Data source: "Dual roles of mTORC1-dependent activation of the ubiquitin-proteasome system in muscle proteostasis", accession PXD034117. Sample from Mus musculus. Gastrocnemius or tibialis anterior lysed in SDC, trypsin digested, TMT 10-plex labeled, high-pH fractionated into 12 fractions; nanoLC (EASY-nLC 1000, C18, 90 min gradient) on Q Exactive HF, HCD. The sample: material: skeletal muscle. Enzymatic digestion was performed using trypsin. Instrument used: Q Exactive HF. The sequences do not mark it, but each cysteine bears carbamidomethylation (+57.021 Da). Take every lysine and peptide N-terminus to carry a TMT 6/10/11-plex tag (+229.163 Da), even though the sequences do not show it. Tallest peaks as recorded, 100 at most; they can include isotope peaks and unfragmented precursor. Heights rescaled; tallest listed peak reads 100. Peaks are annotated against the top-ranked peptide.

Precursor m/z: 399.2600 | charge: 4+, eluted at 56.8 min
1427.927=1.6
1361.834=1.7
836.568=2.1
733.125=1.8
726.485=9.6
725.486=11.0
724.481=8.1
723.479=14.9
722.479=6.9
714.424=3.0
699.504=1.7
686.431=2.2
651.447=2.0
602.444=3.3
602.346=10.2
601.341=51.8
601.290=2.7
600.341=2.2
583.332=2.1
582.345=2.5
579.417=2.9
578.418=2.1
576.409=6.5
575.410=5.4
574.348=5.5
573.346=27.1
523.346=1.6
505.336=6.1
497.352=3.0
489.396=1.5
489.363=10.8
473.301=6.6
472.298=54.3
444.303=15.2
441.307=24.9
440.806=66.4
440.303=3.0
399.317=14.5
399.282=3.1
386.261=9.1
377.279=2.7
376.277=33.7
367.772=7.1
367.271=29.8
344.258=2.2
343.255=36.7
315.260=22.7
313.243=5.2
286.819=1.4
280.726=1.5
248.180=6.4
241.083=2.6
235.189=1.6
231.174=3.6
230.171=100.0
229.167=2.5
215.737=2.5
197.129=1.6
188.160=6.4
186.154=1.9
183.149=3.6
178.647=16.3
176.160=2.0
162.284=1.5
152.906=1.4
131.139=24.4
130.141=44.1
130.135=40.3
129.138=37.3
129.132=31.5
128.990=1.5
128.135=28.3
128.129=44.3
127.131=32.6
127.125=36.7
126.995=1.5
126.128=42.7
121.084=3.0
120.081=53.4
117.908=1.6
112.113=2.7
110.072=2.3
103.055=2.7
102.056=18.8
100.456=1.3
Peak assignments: 376.277 is y(1) +K; 367.271 is y(2) 2+ +K; 440.806 is y(3) 2+ +F; 497.352 is y(4) 2+ +I; 343.255 is b(1) +I; 472.298 is b(2) +E; 601.341 is b(3) +E; 714.424 is b(4) +I; 583.332 is b(3)-H2O; 315.260 is a(1); 444.303 is a(2); 573.346 is a(3); 686.431 is a(4); 505.336 is internal FK; 102.056 is immonium E; 120.081 is immonium F; 230.171 is tag ion; 126.128 is reporter ion; 127.125 is reporter ion; 127.131 is reporter ion; 128.129 is reporter ion; 128.135 is reporter ion; 129.132 is reporter ion; 129.138 is reporter ion; 130.135 is reporter ion; 130.141 is reporter ion; 131.139 is reporter ion; 121.084 is immonium F 13C; 231.174 is tag ion 13C; 344.258 is b(1) 13C; 367.772 is y(2) 2+ 13C; 377.279 is y(1) 13C; 441.307 is y(3) 2+ 13C; 473.301 is b(2) 13C; 574.348 is a(3) 13C; 602.346 is b(3) 13C
Best match: IEEIFKK
Confidence: 0.99
Bonds covered: 6 of 6; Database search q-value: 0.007; Protein match: Creatine kinase M-type (Ckm, P07310); Protein positions: 260-266; Protein's organism: Mus musculus; Neutral mass: 1593.011 Da